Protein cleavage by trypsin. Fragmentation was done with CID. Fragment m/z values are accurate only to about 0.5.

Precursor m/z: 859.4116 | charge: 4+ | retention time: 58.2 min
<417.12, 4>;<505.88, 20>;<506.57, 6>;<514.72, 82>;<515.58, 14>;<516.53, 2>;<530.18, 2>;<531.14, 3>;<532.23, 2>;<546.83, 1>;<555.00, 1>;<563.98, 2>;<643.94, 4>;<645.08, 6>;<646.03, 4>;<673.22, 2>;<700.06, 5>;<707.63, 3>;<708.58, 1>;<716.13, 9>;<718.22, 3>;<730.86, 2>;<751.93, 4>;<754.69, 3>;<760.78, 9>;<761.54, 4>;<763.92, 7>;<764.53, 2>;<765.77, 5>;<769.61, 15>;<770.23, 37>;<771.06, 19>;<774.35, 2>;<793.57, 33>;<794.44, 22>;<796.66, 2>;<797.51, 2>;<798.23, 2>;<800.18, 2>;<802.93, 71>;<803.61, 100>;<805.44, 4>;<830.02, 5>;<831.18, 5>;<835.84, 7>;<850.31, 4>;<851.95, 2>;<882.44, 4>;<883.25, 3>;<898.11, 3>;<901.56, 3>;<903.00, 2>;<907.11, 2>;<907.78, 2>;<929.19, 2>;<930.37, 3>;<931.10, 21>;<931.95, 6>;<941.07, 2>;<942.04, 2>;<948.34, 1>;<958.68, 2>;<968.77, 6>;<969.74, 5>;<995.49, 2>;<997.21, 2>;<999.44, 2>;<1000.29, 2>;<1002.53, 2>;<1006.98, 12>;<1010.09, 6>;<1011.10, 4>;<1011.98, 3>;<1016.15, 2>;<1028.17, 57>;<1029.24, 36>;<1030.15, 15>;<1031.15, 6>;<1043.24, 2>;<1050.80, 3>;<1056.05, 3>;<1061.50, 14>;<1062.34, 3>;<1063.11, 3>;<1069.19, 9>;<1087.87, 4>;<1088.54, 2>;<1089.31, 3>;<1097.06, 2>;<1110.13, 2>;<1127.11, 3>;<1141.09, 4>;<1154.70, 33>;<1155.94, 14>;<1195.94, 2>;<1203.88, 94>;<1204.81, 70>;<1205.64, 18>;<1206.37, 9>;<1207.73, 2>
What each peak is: y6 = 645.08; y7 +A = 716.13; y8 +N = 830.02; y10 +PT = 1028.17; y10^2+ = 514.72; b5 = 643.94; b18^2+ = 1061.50; b19^2+ +W = 1154.70; b19^3+ = 770.23; b20^2+ +V = 1203.88; b20^3+ = 802.93; b26^3+ = 1006.98; y9 or y25^3+ = 931.10; y10 iso1 = 1029.24
Likeliest peptide: WVTEQPPKPSC[Carbamidomethyl]HEVM[Oxidation]IGEWVPTNADINAGR
Estimated probability: 98%
Share of listed intensity explained: 45%
Bond coverage: 8 of 29
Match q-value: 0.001